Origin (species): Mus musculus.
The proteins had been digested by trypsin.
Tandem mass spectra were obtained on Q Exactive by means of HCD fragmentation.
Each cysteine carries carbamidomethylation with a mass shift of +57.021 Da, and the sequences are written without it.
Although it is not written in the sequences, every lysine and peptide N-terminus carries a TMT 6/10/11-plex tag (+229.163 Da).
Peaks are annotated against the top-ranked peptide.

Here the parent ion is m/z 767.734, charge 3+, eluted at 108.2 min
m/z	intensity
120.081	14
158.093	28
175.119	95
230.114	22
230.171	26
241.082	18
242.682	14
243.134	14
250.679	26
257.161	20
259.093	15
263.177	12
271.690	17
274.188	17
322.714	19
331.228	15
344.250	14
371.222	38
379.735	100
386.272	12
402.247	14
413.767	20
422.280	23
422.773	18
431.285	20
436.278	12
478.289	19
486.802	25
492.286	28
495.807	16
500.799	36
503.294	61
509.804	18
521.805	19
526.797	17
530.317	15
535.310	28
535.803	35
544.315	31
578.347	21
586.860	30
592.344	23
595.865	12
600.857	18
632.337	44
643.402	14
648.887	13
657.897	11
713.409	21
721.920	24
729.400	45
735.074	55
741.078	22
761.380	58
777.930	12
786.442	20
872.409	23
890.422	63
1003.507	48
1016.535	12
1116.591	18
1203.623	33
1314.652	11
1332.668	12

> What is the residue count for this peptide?
Peptide length = 16 residues.

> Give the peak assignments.
120.081 imm F | 158.093 y1-NH3 | 175.119 y1 | 230.114 TQ internal | 230.171 intact tag | 241.082 EE-H2O internal | 243.134 IE internal | 257.161 y2-NH3 | 259.093 EE internal | 263.177 b2-NH3^2 | 271.690 b2^2 | 274.188 y2 | 379.735 b4-H3PO4^2 | 386.272 b1 | 402.247 y3 | 436.278 b5-H3PO4^2 | 500.799 b6-H3PO4^2 | 503.294 y4 | 544.315 b7-H3PO4^2 | 600.857 b8-H3PO4^2 | 632.337 y5 | 721.920 b10-H3PO4^2 | 735.074 precursor-H3PO4^3 | 761.380 y6 | 786.442 b11-H3PO4^2 | 872.409 y7-H2O | 890.422 y7 | 1003.507 y8 | 1116.591 y9 | 1203.623 y10 | 1314.652 y11-H2O | 1332.668 y11

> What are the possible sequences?
RRFS[+79.9663]IESLLEEETQVR (0.99)

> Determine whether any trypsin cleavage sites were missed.
The enzyme failed to cut after R1 and R2, giving a count of 2.

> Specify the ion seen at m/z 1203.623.
The ion at m/z 1203.623 is y10, corresponding to the last 10 residues (SLLEEETQVR), charge 1+.

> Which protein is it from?
Sorbin and SH3 domain-containing protein 2 (Sorbs2, Q3UTJ2), residues 627 to 642.

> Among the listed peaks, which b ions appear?
b1 and b2.